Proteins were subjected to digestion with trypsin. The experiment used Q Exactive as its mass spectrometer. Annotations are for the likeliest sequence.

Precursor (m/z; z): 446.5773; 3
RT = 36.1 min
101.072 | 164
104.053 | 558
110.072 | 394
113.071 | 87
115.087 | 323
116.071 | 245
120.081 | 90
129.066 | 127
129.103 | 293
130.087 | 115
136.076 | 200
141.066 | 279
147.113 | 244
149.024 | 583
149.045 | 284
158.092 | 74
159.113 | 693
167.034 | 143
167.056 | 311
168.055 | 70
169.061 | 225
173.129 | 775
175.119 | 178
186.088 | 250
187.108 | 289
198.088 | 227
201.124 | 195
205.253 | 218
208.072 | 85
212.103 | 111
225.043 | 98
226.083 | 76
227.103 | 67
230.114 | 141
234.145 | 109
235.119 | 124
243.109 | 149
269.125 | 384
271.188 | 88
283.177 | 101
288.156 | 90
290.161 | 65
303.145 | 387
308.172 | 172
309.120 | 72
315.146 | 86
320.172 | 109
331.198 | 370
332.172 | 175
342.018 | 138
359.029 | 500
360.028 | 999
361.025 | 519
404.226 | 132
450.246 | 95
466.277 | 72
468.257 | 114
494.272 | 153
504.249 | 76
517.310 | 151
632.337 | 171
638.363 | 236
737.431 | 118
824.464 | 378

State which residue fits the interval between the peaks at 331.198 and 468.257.
The observed gap, 137.059, agrees with the residue mass of histidine (H), 137.059.

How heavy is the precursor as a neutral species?
The calculation (m/z − 1.00728) × 3 returns 1336.710 Da.

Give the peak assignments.
110.072 imm H | 824.464 y8+ | 331.198 y3+ | 129.103 y1-H2O+ | 186.088 b2+ | 147.113 y1+ | 638.363 y6+ | 169.061 b2-NH3+ | 308.172 GIH internal | 243.109 b3+ | 230.114 GAT internal | 404.226 y8-NH3++ | 737.431 y7+ | 130.087 y1-NH3+ | 468.257 y4+ | 212.103 GAT-H2O internal | 234.145 y2+ | 450.246 y4-H2O+ | 288.156 TVS internal | 226.083 b3-NH3+ | 158.092 a2+

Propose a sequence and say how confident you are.
ANGATVSVGIHPSK (confident, 99%)

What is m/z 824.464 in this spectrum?
The annotation at m/z 824.464 is y8+, which stands for the last 8 residues (SVGIHPSK), charge 1+.

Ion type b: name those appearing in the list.
b2 and b3.